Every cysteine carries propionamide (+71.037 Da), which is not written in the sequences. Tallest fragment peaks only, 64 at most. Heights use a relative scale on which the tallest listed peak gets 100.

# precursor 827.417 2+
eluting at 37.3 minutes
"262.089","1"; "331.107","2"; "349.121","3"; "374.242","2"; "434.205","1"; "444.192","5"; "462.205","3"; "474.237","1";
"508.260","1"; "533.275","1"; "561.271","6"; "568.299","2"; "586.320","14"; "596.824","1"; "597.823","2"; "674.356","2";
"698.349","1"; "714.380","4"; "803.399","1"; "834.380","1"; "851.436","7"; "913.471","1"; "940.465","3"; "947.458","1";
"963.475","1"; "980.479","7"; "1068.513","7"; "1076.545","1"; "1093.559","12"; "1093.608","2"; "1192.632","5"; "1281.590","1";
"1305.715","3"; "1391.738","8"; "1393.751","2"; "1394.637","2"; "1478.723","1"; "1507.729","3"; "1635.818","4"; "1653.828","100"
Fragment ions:
ion	m/z
y3	374.242
y5	586.320
y6	714.380
y7	851.436
y8	980.479
y9	1093.559
y10	1192.632
y10^2	596.824
y11	1305.715
b2	262.089
b3	349.121
b4	462.205
b5	561.271
b6	674.356
b7	803.399
b8	940.465
b9	1068.513
b12	1394.637
b13	1507.729
y5-18	568.299
y9-17	1076.545
b3-18	331.107
b4-18	444.192
a4	434.205
a5	533.275
p	1653.828
internal-CSLV	474.237
What it could be: {"SCSLVLEHQPDNIK": 0.99}
Chemical formula: C70H116N20O24S
Theoretical neutral mass: 1652.8192 Da
Explained intensity: 88%
Bonds covered: 11 of 13
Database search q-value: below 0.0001
Protein match: Peptidyl-prolyl cis-trans isomerase FKBP8 (FKBP8, Q14318)

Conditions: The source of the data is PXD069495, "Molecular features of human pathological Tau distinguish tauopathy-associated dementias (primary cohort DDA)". The sample was prepared from Homo sapiens. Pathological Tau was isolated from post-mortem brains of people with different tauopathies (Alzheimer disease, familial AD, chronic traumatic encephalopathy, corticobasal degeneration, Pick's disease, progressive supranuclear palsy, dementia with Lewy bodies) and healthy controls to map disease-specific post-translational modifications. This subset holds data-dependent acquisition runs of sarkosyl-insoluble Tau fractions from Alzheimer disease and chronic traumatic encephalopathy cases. Sample details: material: cerebral cortex; clinical group: chronic traumatic encephalopathy; extract: sarkosyl-insoluble fraction. The protein sample was treated with trypsin for digestion. Acquired on timsTOF Pro.